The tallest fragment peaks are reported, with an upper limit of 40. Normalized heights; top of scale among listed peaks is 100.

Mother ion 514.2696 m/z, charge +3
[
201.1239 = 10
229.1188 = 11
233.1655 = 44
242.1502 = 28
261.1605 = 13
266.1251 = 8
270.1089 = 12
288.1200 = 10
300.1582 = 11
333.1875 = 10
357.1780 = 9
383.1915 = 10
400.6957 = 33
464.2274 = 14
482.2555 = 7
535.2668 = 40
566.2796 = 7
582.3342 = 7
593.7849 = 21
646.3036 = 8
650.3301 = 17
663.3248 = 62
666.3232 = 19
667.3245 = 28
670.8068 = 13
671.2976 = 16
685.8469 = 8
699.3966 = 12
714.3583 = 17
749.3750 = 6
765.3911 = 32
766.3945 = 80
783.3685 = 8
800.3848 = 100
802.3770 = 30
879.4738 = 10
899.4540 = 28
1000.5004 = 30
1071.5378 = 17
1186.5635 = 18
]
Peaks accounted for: y3 (333.19), y4 (464.23), y5 (535.27), y6 (663.32), y7 (800.38), y7 2+ (400.70), y8 (899.45), y9 (1000.50), y10 (1071.54), y11 (1186.56), y11 2+ (593.78), y12 2+ (650.33), y13 2+ (685.85), y14 2+ (714.36), b3 (242.15), y6-NH3 (646.30), int. TV (201.12), int. LD (229.12), int. HQ (266.13), int. DAT-H2O (270.11), int. DAT (288.12), int. ALD (300.16), int. GALD (357.18)
Ranking: {"LGALDATVHQAMASR": "confident"}
Modifications: none | Molecular formula: C64H109N21O21S | Calculated mass: 1539.7828 Da | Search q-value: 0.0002 | Taxon: Galleria mellonella

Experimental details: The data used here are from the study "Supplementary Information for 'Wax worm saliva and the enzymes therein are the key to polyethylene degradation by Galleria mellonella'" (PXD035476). In terms of species, the sample is from Galleria mellonella. Sample conditions: material: saliva; time: larva; medium: beeswax. Protease used: trypsin. These spectra were measured on Q Exactive HF.